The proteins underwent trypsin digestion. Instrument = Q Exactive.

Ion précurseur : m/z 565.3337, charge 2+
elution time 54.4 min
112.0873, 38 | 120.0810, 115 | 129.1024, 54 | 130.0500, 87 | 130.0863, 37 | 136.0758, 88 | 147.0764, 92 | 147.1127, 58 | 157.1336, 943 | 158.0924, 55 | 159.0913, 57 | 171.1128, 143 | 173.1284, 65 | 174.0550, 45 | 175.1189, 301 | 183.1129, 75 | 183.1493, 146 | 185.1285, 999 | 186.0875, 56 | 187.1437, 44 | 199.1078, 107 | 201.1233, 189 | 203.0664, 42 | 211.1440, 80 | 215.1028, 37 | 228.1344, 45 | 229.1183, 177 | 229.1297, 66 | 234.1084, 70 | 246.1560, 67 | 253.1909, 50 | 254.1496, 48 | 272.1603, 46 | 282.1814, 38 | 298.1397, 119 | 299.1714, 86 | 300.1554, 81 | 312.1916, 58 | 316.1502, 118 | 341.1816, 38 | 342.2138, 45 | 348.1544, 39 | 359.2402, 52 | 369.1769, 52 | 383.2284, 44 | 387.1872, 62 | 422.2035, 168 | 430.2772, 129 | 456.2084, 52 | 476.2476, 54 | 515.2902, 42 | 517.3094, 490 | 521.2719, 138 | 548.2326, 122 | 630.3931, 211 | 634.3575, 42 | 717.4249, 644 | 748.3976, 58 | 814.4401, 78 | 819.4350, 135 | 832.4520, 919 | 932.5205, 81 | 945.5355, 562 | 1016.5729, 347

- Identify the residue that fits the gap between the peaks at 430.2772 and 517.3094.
  They sit 87.0322 apart, and that matches serine (S) (residue mass 87.0320).

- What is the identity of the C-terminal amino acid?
  The residue is arginine (R).

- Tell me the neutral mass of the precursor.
  (m/z − 1.00728) × 2 = 1128.653 Da.

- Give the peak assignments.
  [(175.1189, "y1"), (246.1560, "y2"), (359.2402, "y3"), (430.2772, "y4"), (517.3094, "y5"), (630.3931, "y6"), (717.4249, "y7"), (832.4520, "y8"), (945.5355, "y9"), (1016.5729, "y10"), (185.1285, "b2"), (158.0924, "y1-NH3"), (229.1297, "y2-NH3"), (342.2138, "y3-NH3"), (814.4401, "y8-H2O"), (157.1336, "a2"), (173.1284, "SL-CO internal"), (183.1129, "SL-H2O internal"), (201.1233, "SL internal"), (203.0664, "DS internal"), (229.1183, "ID internal"), (254.1496, "LSA-H2O internal"), (272.1603, "LSA internal"), (298.1397, "IDS-H2O internal"), (300.1554, "AID internal"), (316.1502, "IDS internal"), (387.1872, "AIDS internal"), (112.0873, "imm R-NH3")]

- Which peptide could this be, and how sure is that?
  - IAIDSLSALAR (prob. 0.99)

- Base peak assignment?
  It is b2 at m/z 185.1285: the first 2 residues (IA), charge 1+.

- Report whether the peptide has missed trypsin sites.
  The peptide contains none.

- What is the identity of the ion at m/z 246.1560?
  The signal at m/z 246.1560 corresponds to y2, namely the last 2 residues (AR), charge 1+.